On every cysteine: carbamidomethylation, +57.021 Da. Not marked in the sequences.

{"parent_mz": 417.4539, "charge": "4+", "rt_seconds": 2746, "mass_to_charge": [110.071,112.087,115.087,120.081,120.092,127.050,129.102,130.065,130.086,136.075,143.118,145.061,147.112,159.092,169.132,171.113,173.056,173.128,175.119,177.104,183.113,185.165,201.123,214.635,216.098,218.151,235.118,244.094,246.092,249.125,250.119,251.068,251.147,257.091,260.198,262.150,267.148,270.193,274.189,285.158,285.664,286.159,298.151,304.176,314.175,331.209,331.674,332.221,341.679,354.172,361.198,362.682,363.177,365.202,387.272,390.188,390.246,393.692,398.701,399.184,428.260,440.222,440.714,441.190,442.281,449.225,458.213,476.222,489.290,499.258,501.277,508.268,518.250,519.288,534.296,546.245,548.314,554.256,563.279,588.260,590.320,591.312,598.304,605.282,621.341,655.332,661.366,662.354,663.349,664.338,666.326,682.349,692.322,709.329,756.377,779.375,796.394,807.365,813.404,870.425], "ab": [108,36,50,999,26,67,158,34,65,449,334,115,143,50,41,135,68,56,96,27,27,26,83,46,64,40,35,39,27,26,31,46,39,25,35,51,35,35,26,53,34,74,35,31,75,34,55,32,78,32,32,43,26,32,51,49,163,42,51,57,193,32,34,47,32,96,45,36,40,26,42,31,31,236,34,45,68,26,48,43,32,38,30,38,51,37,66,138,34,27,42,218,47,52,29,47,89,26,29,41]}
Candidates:
  DGFRFFTNYESRK - 0.99
Molecular formula: C76H107N21O22
Theoretical neutral mass: 1665.7900 Da
Precursor mass error: -2.1 ppm
Protein: Pyridoxine-5'-phosphate oxidase (Pnpo, Q91XF0)
Residues: 105-117
Taxon: Mus musculus
Precursor neutral mass: 1665.786 Da
Stretches of unproven order: D1-G2, F3-R4, S11-R12
Peak labels:
mz,ion
147.112,y1+
390.246,y3+
519.288,y4+
682.349,y5+
341.679,y5++
796.394,y6+
398.701,y6++
449.225,y7++
173.056,b2+
476.222,b4+
129.102,y1-H2O+
130.086,y1-NH3+
501.277,y4-H2O+
664.338,y5-H2O+
779.375,y6-NH3+
390.188,y6-NH3++
440.222,y7-H2O++
440.714,y7-NH3++
458.213,b4-H2O+
605.282,b5-H2O+
145.061,a2+
216.098,internal TN
249.125,internal FT
304.176,internal FR
361.198,internal GFR
508.268,internal GFRF
112.087,immonium R-NH3
120.081,immonium F
136.075,immonium Y

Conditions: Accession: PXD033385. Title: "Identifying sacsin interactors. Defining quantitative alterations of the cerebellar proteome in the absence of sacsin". Species listed for the study: Homo sapiens and Mus musculus. For digestion, trypsin was used. Fragmentation = HCD.